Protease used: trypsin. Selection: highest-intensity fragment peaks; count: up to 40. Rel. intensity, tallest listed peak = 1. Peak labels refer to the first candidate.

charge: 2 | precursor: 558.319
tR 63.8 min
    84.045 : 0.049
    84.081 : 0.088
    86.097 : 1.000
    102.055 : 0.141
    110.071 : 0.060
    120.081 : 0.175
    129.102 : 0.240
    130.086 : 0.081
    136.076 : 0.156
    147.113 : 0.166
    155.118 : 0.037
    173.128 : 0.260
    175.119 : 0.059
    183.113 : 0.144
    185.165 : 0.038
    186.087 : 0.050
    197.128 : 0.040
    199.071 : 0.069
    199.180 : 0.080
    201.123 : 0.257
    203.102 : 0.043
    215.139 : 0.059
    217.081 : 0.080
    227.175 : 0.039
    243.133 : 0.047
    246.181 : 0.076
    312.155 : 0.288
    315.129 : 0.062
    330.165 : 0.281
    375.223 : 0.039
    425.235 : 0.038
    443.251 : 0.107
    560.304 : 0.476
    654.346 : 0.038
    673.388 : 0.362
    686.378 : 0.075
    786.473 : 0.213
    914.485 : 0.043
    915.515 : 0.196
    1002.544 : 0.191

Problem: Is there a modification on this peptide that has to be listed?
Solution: Nope.

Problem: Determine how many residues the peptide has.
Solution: Peptide length = 10 residues.

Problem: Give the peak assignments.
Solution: 147.11 = y1 +K | 246.18 = y2 +V | 375.22 = y3 +E | 560.30 = y5 +GQ | 673.39 = y6 +L | 786.47 = y7 +L | 915.52 = y8 +E | 1002.54 = y9 +S | 201.12 = b2 +LS | 330.17 = b3 +E | 443.25 = b4 +L | 129.10 = y1-H2O | 130.09 = y1-NH3 | 183.11 = b2-H2O | 312.16 = b3-H2O | 425.24 = b4-H2O | 173.13 = a2 | 186.09 = internal GQ | 199.07 = internal SE-H2O | 199.18 = internal LL-CO | 215.14 = internal EL-CO | 217.08 = internal SE | 227.18 = internal LL | 243.13 = internal EL | 315.13 = internal GQE | 84.05 = imm E-H2O | 84.08 = imm K-NH3 | 86.10 = imm L/I | 102.06 = imm E

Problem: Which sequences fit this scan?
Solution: LSELLGQEVK, 99%

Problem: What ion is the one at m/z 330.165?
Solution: The peak at m/z 330.165 belongs to b3, i.e. the first 3 residues (LSE), charge 1+.

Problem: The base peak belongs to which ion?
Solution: m/z 86.097 is assigned as imm L/I, that is, the immonium ion of leucine or isoleucine.

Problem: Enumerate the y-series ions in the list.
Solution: y1, y2, y3, y5, y6, y7, y8 and y9.